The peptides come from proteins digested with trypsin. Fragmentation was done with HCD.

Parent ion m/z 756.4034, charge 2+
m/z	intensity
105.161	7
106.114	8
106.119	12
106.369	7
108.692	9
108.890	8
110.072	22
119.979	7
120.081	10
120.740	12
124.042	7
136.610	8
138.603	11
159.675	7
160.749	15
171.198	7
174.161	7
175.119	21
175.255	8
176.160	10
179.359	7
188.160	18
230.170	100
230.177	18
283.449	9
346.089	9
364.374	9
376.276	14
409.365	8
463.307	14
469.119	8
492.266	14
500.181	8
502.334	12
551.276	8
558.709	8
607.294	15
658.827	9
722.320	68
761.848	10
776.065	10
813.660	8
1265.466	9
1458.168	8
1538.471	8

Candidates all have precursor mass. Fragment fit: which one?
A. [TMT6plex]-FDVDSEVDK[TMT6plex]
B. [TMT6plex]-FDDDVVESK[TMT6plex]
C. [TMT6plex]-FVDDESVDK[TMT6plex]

B, [TMT6plex]-FDDDVVESK[TMT6plex].

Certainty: 98%
Annotated peaks: [(376.276, "y1"), (463.307, "y2"), (492.266, "b2"), (607.294, "b3"), (722.320, "b4"), (346.089, "internal DDD"), (120.081, "imm(F)"), (230.170, "intact tag")]